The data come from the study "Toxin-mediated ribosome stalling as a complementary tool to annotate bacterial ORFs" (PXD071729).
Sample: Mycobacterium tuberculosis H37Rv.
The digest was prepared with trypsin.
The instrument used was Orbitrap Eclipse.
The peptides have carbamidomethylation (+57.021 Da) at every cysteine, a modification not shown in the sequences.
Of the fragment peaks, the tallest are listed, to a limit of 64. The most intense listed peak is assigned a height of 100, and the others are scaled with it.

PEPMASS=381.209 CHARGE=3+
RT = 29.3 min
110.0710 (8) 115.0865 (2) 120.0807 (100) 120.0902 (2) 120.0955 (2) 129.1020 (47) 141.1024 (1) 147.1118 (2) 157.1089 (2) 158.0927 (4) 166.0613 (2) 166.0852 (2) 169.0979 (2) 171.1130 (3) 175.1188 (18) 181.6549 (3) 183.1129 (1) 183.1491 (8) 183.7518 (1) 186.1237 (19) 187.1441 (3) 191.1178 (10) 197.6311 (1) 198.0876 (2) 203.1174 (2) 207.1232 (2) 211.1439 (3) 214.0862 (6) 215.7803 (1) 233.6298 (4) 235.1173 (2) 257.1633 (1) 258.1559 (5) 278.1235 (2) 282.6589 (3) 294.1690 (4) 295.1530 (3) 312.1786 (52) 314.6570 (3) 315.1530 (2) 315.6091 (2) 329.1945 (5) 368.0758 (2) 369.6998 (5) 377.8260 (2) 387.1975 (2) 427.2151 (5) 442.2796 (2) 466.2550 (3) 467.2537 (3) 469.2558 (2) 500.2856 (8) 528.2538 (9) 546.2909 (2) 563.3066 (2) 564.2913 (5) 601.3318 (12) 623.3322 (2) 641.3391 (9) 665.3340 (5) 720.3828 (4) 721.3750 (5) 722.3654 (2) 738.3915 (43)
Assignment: FAGKPLTDHR
Assignment confidence: 99%
Share of listed intensity explained: 63%
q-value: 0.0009
Source protein: Probable inactive lipase Rv1592c (Rv1592c, P9WK89)
Measured neutral mass: 1140.605 Da
Residues whose order the peaks leave open: F1-K4, T7-D8
Assignments:
* 110.0710 = H immonium
* 120.0807 = F immonium
* 157.1089 = y1-H2O
* 158.0927 = y1-NH3
* 175.1188 = y1
* 183.1491 = internal PL-CO
* 186.1237 = internal GK
* 191.1178 = a2
* 211.1439 = internal PL
* 257.1633 = internal AGK
* 294.1690 = y2-H2O
* 295.1530 = y2-NH3
* 312.1786 = y2
* 369.6998 = y6^2
* 528.2538 = y4
* 623.3322 = y5-H2O
* 641.3391 = y5
* 720.3828 = y6-H2O
* 738.3915 = y6